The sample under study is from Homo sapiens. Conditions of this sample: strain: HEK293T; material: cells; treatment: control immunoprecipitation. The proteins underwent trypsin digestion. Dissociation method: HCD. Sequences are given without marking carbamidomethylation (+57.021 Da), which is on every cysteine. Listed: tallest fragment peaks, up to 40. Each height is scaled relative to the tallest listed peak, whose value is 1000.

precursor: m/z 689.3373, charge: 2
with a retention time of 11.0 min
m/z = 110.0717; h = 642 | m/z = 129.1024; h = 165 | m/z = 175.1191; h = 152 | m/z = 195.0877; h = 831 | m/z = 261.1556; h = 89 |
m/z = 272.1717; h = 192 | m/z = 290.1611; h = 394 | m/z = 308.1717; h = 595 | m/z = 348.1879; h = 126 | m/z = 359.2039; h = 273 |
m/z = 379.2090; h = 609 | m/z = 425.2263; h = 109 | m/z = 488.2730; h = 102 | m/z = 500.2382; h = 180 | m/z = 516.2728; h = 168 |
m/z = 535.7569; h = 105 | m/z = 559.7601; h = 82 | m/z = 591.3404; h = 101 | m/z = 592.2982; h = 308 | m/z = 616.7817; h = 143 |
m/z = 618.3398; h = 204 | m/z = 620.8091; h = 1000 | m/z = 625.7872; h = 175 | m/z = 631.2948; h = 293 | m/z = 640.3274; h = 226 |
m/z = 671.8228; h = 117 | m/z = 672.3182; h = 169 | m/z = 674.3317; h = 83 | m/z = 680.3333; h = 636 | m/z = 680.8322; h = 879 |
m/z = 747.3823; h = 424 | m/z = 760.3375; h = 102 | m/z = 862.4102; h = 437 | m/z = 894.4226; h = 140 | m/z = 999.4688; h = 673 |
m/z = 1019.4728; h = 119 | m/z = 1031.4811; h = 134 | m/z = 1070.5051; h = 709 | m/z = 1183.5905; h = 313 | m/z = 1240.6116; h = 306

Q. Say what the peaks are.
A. 175.12 y(1) +R, 272.17 y(2) +P, 359.20 y(3) +S, 618.34 y(5) +MK, 747.38 y(6) +E, 862.41 y(7) +D, 999.47 y(8) +H, 500.24 y(8)++, 1070.51 y(9) +A, 535.76 y(9)++, 1183.59 y(10) +L, 592.30 y(10)++, 1240.61 y(11) +G, 620.81 y(11)++, 195.09 b(2) +HG, 308.17 b(3) +L, 379.21 b(4) +A, 516.27 b(5) +H, 631.29 b(6) +D, 760.34 b(7) +E, 1019.47 b(9) +MK, 290.16 b(3)-H2O, 488.27 a(5), 680.33 parent-H2O++, 680.83 parent-NH3++, 110.07 immonium H

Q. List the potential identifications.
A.
1. HGLAHDEMKSPR: 0.99

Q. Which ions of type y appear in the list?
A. y1, y2, y3, y5, y6, y7, y8, y9, y10 and y11.

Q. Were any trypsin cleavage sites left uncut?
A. Yes, 1: after K9.